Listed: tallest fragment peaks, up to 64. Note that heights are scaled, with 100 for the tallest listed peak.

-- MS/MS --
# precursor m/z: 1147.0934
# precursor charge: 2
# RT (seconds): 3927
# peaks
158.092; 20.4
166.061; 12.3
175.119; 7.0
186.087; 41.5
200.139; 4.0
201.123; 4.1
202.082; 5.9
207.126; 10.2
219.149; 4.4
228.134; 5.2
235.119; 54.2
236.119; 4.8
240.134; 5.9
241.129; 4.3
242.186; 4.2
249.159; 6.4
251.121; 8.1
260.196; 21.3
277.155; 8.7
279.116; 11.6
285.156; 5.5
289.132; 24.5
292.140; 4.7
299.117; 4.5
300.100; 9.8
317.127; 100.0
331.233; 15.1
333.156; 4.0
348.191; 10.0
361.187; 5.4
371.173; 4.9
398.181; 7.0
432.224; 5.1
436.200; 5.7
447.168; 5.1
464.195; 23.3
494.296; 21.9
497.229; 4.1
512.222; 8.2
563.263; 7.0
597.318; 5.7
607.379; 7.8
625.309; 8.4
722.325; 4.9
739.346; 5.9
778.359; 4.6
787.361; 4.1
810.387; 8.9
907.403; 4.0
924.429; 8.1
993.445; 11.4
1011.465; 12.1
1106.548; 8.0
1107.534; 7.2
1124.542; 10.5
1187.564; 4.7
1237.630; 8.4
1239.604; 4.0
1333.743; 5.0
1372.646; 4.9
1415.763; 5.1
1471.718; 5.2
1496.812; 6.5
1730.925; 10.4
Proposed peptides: {"NAMFVPHYNLNANSIIYALK": "50%", "NAMFVPHYNLNANSILYALK": "50%"}
The I/L forms fit the peaks equally well.
Ion assignments for the leading candidate:
  260.20 y2
  331.23 y3
  494.30 y4
  607.38 y5
  1333.74 y12
  1496.81 y13
  1730.93 y15
  186.09 b2
  317.13 b3
  464.20 b4
  563.26 b5
  1187.56 b10
  1372.65 b12
  787.36 b14²⁺
  242.19 y2-H2O
  299.12 b3-H2O
  300.10 b3-NH3
  447.17 b4-NH3
  778.36 b14-H2O²⁺
  158.09 a2
  289.13 a3
  436.20 a4
  200.14 int. NL-CO
  201.12 int. SI
  202.08 int. NS
  228.13 int. NL
  235.12 int. PH
  249.16 int. IY-CO
  251.12 int. MF-CO
  277.16 int. IY
  279.12 int. MF
  348.19 int. IYA
  398.18 int. PHY
  512.22 int. PHYN
  625.31 int. PHYNL
  739.35 int. PHYNLN

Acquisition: Protein cleavage by trypsin. Tandem mass spectra were obtained by HCD.